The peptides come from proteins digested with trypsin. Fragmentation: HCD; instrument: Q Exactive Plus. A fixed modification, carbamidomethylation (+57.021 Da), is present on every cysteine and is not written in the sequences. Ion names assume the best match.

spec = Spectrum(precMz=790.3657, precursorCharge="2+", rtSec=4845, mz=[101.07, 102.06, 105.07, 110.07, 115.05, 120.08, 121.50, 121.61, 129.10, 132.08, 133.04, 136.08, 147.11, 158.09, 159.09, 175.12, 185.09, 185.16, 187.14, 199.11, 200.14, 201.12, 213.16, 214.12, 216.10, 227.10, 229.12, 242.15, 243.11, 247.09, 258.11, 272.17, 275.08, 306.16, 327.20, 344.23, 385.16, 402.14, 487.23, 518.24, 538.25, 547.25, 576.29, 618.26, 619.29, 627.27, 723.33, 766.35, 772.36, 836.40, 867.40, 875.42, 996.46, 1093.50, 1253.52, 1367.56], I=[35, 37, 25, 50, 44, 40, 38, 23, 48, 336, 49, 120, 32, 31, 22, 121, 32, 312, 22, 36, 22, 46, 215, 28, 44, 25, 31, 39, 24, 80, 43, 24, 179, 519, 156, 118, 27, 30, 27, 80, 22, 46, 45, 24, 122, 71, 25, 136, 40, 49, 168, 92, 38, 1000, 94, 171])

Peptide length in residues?
It contains 13 residues.

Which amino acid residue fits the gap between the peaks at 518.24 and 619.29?
Gap 101.05: threonine (T), residue mass 101.05.

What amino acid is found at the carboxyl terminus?
Arginine, R.

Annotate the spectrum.
y1 +R 175.12; y2 +M 306.16; y4 +PD 518.24; y5 +T 619.29; y6 +F 766.35; y7 +T 867.40; y9 +PE 1093.50; y9^2 547.25; y10 +C 1253.52; y10^2 627.27; y11 +N 1367.56; b2 +LV 213.16; b3 +N 327.20; b4 +C 487.23; y1-NH3 158.09; y9-H2O^2 538.25; y10-H2O^2 618.26; a2 185.16; internal TP 199.11; internal VN 214.12; internal PE 227.10; internal NC-CO 247.09; internal NC 275.08; immonium E 102.06; immonium F 120.08; immonium C(cam) 133.04

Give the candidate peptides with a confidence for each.
1. LVNCPETFTPDMR, probability 99%

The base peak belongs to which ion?
The peak at m/z 1093.50 comes from y9, that is, the last 9 residues (PETFTPDMR), charge 1+.